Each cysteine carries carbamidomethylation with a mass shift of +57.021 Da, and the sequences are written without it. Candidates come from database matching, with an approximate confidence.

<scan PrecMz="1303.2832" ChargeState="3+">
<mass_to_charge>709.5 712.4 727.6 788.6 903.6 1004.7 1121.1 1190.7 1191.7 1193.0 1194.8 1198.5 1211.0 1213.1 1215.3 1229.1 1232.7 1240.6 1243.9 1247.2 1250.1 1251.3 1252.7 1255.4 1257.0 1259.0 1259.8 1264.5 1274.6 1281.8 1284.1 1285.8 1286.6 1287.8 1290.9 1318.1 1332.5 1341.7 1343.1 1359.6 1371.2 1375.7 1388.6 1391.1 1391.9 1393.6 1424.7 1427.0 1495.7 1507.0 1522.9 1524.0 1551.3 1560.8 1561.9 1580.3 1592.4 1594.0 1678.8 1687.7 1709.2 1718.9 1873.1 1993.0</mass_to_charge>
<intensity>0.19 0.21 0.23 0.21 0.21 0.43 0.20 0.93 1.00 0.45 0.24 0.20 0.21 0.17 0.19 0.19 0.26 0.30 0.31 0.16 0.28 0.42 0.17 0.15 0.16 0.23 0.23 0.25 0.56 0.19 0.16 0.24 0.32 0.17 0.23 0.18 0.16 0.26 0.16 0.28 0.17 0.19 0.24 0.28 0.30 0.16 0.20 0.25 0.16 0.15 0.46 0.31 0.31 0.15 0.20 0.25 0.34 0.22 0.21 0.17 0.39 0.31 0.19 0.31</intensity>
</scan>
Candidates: unassigned
Observed mass: 3906.828 Da

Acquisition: Organism: Selaginella moellendorffii. The sample: run type: fraction series; material: green tissue; extract: native protein extract, size exclusion chromatography; fraction: SEC fraction 33. Digestion of the proteins employed trypsin. The mass spectrometer was Orbitrap Fusion Lumos. The fragment scans are low resolution (about ±0.5 m/z).